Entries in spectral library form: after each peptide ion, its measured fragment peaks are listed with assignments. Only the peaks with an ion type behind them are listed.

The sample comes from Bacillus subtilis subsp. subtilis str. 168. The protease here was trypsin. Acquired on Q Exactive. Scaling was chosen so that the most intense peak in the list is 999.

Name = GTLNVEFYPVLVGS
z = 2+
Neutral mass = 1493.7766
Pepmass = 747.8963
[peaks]
106.050: 190 (y1)
120.081: 999 (immonium F)
129.102: 343 (int. VG-CO)
136.076: 825 (immonium Y)
145.061: 593 (y2-H2O)
157.097: 554 (int. VG)
159.076: 145 (b2)
163.071: 641 (y2)
169.134: 547 (int. PV-CO)
185.165: 534 (int. VL-CO)
197.129: 822 (int. PV)
213.160: 582 (int. VL)
214.119: 258 (int. NV)
228.134: 299 (int. LN)
244.129: 385 (y3-H2O)
244.165: 448 (a3)
254.150: 338 (b3-H2O)
262.140: 189 (y3)
310.211: 592 (int. PVL)
357.213: 115 (y4-H2O)
360.190: 156 (int. YPV)
375.226: 104 (y4)
376.189: 100 (int. VEF)
409.281: 249 (int. PVLV)
457.280: 106 (a5)
485.271: 123 (b5)
571.347: 217 (y6)
761.377: 130 (b7)
906.443: 262 (b8-H2O)
907.422: 224 (b8-NH3)
924.447: 226 (b8)
1120.569: 177 (b10)
END
Est. probability: 0.99

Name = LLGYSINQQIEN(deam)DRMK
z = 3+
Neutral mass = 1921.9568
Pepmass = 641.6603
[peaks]
102.055: 179 (immonium E)
129.102: 343 (y1-H2O)
130.087: 99 (y1-NH3)
136.076: 373 (immonium Y)
147.113: 205 (y1)
199.181: 999 (a2)
227.175: 257 (b2)
284.197: 93 (b3)
308.124: 115 (int. GYS)
549.279: 89 (y4)
793.346: 99 (y6)
906.435: 117 (y7)
1276.585: 90 (y10)
1476.704: 185 (y12)
1696.791: 681 (y14)
1809.878: 132 (y15)
END
Est. probability: 0.95

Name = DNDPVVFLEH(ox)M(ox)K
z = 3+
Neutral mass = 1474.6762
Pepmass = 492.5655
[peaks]
102.056: 97 (immonium E)
110.071: 248 (immonium H)
120.081: 999 (immonium F)
129.102: 157 (y1-H2O)
130.087: 135 (y1-NH3)
147.113: 362 (y1)
202.083: 267 (a2)
212.066: 467 (b2-H2O)
213.049: 365 (b2-NH3)
230.076: 603 (b2)
294.146: 194 (y2)
296.197: 401 (int. PVV)
312.154: 454 (int. DPV)
328.077: 180 (b3-NH3)
411.224: 98 (int. DPVV)
425.127: 204 (b4-NH3)
447.201: 280 (y3)
576.246: 148 (y4)
689.328: 279 (y5)
836.397: 539 (y6)
935.457: 289 (y7)
END
Est. probability: 0.90

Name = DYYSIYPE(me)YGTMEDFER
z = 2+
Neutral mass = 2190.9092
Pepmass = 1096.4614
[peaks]
136.076: 389 (immonium Y)
173.128: 27 (int. SI-CO)
175.119: 68 (y1)
201.123: 29 (int. SI)
213.124: 29 (int. PE(me)-CO)
241.118: 45 (int. PE(me))
251.103: 355 (a2)
261.123: 14 (int. YP)
279.098: 404 (b2)
299.139: 26 (int. YY-CO)
304.161: 11 (y2)
327.133: 25 (int. YY)
346.176: 56 (int. YSI-H2O)
364.187: 16 (int. YSI)
404.183: 28 (int. YPE(me))
414.166: 24 (a3)
424.150: 35 (b3-H2O)
442.162: 154 (b3)
451.230: 154 (y3)
461.203: 95 (int. PE(me)YG)
511.182: 467 (b4-H2O)
529.193: 117 (b4)
566.254: 42 (y4)
614.280: 17 (a5)
624.267: 109 (b5-H2O)
642.278: 20 (b5)
695.298: 15 (y5)
826.339: 20 (y6)
927.386: 21 (y7)
984.409: 114 (y8)
1147.473: 80 (y9)
1290.528: 49 (y10)
1369.574: 40 (y11-H2O)
1387.582: 999 (y11)
1532.630: 16 (y12-H2O)
1550.645: 388 (y12)
1663.716: 35 (y13)
END
Est. probability: 0.90